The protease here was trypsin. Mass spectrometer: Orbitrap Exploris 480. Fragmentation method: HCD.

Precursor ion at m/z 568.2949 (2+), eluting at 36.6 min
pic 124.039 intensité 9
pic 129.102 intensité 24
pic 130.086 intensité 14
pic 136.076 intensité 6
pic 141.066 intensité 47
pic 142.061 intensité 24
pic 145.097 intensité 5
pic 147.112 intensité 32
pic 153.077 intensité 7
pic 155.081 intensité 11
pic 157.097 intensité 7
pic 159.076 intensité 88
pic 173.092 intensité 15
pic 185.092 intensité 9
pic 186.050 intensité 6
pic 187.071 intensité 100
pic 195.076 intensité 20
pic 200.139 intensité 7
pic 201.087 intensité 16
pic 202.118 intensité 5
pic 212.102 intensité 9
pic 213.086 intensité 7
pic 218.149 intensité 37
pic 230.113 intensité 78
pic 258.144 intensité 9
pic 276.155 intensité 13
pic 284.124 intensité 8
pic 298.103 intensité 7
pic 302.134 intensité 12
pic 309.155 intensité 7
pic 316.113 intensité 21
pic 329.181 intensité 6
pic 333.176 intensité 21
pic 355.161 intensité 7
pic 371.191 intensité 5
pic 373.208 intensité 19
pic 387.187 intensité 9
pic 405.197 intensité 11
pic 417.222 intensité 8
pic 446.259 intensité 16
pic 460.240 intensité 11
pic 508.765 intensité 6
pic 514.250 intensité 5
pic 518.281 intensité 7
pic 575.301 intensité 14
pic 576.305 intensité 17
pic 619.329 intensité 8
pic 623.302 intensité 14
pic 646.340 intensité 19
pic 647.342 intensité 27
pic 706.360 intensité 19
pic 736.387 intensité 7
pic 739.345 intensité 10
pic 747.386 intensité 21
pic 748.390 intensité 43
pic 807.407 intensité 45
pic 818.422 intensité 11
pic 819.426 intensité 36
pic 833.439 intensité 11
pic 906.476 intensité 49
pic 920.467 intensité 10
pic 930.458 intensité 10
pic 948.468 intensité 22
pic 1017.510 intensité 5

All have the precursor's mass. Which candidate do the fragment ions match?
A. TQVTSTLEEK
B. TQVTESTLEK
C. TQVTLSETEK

The peptide is TQVTSTLEEK (A). Count of matched b and y ions: 10 for A, 7 for B and 7 for C.

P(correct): 0.99
Peak labels: 129.102 [y1-H2O], 130.086 [y1-NH3], 147.112 [y1], 202.118 [a2], 212.102 [b2-H2O], 213.086 [b2-NH3], 230.113 [b2], 258.144 [y2-H2O], 276.155 [y2], 329.181 [b3], 387.187 [y3-H2O], 405.197 [y3], 508.765 [y9-H2O++], 518.281 [y4], 619.329 [y5], 706.360 [y6], 807.407 [y7], 906.476 [y8], 1017.510 [y9-NH3]
Apparently also in the isolation window: GEEATAELDAK/2 at m/z 567.27, with 187.071 [b2], 218.149 [y2], 316.113 [b3], 333.176 [y3], 446.259 [y4], 575.301 [y5], 646.340 [y6], 747.386 [y7], 818.422 [y8]